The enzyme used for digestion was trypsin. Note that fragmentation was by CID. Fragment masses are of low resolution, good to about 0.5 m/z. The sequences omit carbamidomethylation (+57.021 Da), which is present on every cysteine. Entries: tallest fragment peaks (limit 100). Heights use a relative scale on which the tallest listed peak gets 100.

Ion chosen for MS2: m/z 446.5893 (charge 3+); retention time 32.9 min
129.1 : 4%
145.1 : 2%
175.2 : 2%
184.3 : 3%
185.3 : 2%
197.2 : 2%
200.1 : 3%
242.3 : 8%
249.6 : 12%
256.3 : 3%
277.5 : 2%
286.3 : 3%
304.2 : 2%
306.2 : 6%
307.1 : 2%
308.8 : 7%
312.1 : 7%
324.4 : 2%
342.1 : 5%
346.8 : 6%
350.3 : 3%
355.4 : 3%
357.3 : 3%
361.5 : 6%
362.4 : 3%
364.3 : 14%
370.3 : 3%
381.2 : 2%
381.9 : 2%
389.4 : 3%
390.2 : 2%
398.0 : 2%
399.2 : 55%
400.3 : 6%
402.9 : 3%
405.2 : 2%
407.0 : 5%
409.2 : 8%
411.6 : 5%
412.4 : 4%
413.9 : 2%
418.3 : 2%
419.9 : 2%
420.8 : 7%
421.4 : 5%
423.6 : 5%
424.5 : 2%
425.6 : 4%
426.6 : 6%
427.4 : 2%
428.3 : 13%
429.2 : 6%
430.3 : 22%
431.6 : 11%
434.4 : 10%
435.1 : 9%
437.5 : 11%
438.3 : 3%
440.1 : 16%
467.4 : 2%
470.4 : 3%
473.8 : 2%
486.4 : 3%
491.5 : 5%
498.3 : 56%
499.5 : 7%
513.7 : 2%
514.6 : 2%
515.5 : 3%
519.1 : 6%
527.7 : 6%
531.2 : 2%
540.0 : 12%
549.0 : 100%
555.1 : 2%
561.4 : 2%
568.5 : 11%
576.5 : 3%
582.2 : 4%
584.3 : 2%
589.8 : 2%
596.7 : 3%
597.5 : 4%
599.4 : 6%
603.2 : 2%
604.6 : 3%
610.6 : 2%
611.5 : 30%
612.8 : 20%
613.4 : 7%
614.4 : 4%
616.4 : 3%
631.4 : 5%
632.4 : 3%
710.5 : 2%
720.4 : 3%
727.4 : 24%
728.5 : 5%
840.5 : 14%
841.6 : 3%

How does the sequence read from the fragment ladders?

From precursor m/z 446.5893 and charge 3+, the neutral mass comes to 1336.746 Da.

From a start of water plus a proton (19.018), the y ions read from the C-terminal end:
y1 175.2: +156.2 = R
y2 312.1: +136.9 = H
y3 399.2: +87.1 = S
y4 498.3: +99.1 = V
y5 611.5: +113.2 = L/I
Intact peptide (MH+) less the final y ion: 726.3 = a gap, not read here

b ions in order from the N-terminus, measured from a proton (1.007):
b2 242.3: +241.3 = possibly K/Q + L/I
b3 357.3: +115.0 = D
b4 486.4: +129.1 = E
b5 599.4: +113.0 = L/I
b6 727.4: +128.0 = K/Q
b7 840.5: +113.1 = L/I

From these steps alone: (241.3 Da)DEL(K/Q)LVSHR. L is written for L/I.

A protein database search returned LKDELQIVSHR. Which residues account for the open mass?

241.3: LK, 241.179 by calculation
Total: 1336.746 Da calculated, 1336.746 Da from the precursor.

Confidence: almost certain, 99%
Identified fragments: 175.2: y1 | 242.3: b2 | 249.6: y4++ | 312.1: y2 | 357.3: b3 | 364.3: b6++ | 370.3: y6++ | 399.2: y3 | 400.3: y3 isotope | 486.4: b4 | 498.3: y4 | 540.0: y9-H2O++ | 549.0: y9++ | 599.4: b5 | 611.5: y5 | 612.8: y10++ | 727.4: b6 | 728.5: b6 isotope | 840.5: b7 | 841.6: b7 isotope